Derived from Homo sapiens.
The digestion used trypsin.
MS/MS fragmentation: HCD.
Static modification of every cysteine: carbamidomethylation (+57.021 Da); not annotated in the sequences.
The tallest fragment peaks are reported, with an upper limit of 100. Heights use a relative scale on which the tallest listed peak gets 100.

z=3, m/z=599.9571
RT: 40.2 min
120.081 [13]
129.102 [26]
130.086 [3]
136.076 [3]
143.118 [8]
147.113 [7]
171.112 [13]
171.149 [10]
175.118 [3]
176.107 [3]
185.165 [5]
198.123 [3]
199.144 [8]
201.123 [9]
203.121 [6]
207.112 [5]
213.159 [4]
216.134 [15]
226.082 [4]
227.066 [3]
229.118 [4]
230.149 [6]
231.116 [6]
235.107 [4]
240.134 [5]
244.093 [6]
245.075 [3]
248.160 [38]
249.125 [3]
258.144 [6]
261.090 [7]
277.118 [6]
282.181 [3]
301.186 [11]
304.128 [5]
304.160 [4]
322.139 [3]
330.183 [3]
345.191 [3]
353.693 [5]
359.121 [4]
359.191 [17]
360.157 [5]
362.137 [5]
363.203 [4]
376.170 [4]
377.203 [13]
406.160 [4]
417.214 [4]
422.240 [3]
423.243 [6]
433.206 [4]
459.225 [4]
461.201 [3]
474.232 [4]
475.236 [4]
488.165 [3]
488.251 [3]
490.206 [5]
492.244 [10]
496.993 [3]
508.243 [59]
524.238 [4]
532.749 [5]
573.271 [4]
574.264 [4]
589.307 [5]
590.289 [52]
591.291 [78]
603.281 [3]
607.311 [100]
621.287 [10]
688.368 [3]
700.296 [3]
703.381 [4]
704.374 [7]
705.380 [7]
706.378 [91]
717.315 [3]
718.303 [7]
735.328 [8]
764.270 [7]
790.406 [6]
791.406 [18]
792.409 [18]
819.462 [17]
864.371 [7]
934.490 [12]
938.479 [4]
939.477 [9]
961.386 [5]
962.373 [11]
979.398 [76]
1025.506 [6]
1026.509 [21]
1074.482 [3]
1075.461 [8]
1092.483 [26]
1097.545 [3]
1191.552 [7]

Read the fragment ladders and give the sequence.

With a charge of 3+, the precursor at m/z 599.9571 amounts to 1796.849 Da as a neutral molecule.

y series, C-terminal residue first, counted from water plus a proton (19.018):
y1 147.113: +128.095 = K
y2 248.160: +101.047 = T
y3 377.203: +129.043 = E
y4 508.243: +131.040 = M
y5 607.311: +99.068 = V
y6 706.378: +99.067 = V
y7 819.462: +113.084 = L/I
y8 934.490: +115.028 = D
From the last y ion to the intact peptide (MH+): 863.37 = unidentified residues

b ions in order from the N-terminus, measured from a proton (1.007):
b2 216.134: +215.127 = a gap that could be K + S
b3 363.203: +147.069 = F
b4 492.244: +129.041 = E
b5 621.287: +129.043 = E
b6 735.328: +114.041 = N
b7 864.371: +129.043 = E
b8 979.398: +115.027 = D
b9 1092.483: +113.085 = L/I
b10 1191.552: +99.069 = V

These singly charged ions give only part of the sequence: {215.127}FEENEDLVVMETK. L = Leu or Ile.

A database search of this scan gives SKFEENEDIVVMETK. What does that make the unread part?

Gap 215.127 -> SK (215.127)
Whole peptide: calculated 1796.850 Da, measured 1796.849.

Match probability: 0.99
Peak labels:
mz,ion
120.081,imm(F)
129.102,y1-H2O
130.086,y1-NH3
147.113,y1
171.149,int. VV-CO
185.165,int. IV-CO
198.123,b2-H2O
199.144,int. VV
201.123,int. DI-CO
203.121,int. VM-CO
213.159,int. IV
216.134,b2
226.082,int. EN-H2O
227.066,int. ED-H2O
229.118,int. DI
230.149,y2-H2O
231.116,int. VM
244.093,int. EN
245.075,int. ED
248.160,y2
249.125,int. FE-CO
261.090,int. ME
277.118,int. FE
304.160,y5^2+
330.183,int. VVM
345.191,b3-H2O
353.693,y6^2+
359.121,int. NED
359.191,y3-H2O
360.157,int. VME
362.137,int. MET
363.203,b3
377.203,y3
406.160,int. FEE
459.225,int. VVME
474.232,b4-H2O
488.165,int. ENED
490.206,b8^2+
492.244,b4
508.243,y4
589.307,y5-H2O
590.289,y5-NH3
603.281,b5-H2O
607.311,y5
621.287,b5
688.368,y6-H2O
706.378,y6
717.315,b6-H2O
718.303,b6-NH3
735.328,b6
819.462,y7
864.371,b7
934.490,y8
961.386,b8-H2O
962.373,b8-NH3
979.398,b8
1074.482,b9-H2O
1075.461,b9-NH3
1092.483,b9
1191.552,b10